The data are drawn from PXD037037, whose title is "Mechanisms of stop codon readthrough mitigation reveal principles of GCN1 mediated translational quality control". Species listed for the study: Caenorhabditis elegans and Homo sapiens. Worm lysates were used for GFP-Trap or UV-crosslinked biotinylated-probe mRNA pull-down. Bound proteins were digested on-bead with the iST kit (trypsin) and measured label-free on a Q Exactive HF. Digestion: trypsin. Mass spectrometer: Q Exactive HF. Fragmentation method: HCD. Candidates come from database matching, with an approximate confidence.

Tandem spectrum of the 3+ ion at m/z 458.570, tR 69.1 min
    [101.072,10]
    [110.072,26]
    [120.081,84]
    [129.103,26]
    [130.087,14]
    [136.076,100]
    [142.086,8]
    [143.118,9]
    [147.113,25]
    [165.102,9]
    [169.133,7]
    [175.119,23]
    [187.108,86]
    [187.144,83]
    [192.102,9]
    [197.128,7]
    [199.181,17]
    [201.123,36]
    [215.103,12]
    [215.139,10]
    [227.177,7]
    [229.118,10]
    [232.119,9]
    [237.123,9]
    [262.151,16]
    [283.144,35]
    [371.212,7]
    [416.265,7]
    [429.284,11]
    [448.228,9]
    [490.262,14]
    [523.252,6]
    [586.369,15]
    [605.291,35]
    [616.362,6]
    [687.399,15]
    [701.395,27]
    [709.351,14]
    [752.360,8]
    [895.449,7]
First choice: TIYTK(cm)SVNFDK (prob. 75%)
Precursor neutral mass: 1372.688 Da
Fragment matches: 136.08 imm(Y); 187.11 int(SV); 120.08 imm(F); 187.14 a2; 605.29 y5-17; 129.10 y1-18; 147.11 y1; 709.35 y6; 130.09 y1-17; 215.14 b2; 448.23 y7(2+); 197.13 b2-18; 895.45 y7; 523.25 y4